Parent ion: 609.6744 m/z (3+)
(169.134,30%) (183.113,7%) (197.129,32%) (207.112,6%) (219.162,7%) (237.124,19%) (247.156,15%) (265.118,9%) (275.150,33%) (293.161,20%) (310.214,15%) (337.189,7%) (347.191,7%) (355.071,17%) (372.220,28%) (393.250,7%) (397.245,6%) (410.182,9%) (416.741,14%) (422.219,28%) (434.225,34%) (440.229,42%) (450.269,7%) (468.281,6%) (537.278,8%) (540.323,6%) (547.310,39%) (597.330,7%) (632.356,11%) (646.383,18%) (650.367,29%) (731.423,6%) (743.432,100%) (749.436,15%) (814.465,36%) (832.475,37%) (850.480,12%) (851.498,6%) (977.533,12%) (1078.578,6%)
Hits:
1. [Acetyl]-IHFPLVTYAPVISAEK - probable, 85%
PTMs: acetylation on the N-terminus | Theoretical neutral mass: 1825.9978 Da | Intensity explained: 87% | Precursor neutral mass: 1826.001 Da | Order not fixed by the main ion series: I1-H2, A14-K16
Annotation:
743.43,y7
440.23,b3
547.31,y5
832.48,b7-18
814.47,y8
434.23,y4
275.15,b2-18
197.13,PV internal
169.13,PV-28 internal
650.37,b5
372.22,y7^2
422.22,b3-18
293.16,b2
237.12,TY-28 internal
646.38,y6
310.21,PLV internal
749.44,b6
416.74,b7-18^2
850.48,b7
977.53,y9
632.36,b5-18
265.12,TY internal
537.28,b4
347.19,y3
597.33,PVISAE internal
468.28,PVISA internal
731.42,b6-18
1078.58,y10
397.25,PVIS internal

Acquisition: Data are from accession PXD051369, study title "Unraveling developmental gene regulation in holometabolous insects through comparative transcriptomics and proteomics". The sample originates from Bombyx mori. Sample conditions: material: whole animal; time: egg, freshly laid (white); stage: egg. The proteins had been digested by trypsin. Mass spectrometer: Orbitrap Exploris 480. Fragmentation method: HCD.